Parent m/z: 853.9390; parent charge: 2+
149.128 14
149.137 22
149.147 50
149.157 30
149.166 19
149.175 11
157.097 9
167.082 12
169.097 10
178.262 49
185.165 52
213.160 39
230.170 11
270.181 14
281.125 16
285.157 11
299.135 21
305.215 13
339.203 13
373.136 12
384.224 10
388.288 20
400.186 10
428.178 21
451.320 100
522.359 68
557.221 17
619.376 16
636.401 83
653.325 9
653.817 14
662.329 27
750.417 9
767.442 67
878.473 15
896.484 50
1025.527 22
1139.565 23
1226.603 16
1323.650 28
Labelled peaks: y1 451.320, y2 522.359, y3 636.401, y4 767.442, y5 896.484, y6 1025.527, y7 1139.565, y8 1226.603, y9 1323.650, y9^2 662.329, b2 213.160, b3 270.181, b4 384.224, y3-17 619.376, y4-17 750.417, y5-18 878.473, y9-18^2 653.325, y9-17^2 653.817, a2 185.165, int. NPS-18 281.125, int. LGN 285.157, int. NPS 299.135, int. NEE 373.136, int. PSNE 428.178, int. PSNEE 557.221, cleaved tag 305.215
Peptide matches: {"VLGNPSNEEMNAK(tmtpro)": "99%"}
Modifications: a TMTpro tag on K13
Calculated mass: 1705.8630 Da
Precursor error: +0.3 ppm
Share of listed intensity explained: 73%
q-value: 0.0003

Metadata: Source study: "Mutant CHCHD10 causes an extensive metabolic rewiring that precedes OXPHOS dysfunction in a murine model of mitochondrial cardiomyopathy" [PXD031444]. Species: Mus musculus. The sample: material: heart. The proteins were cleaved with trypsin. Tandem mass spectra were obtained on Orbitrap Fusion Lumos by means of HCD fragmentation.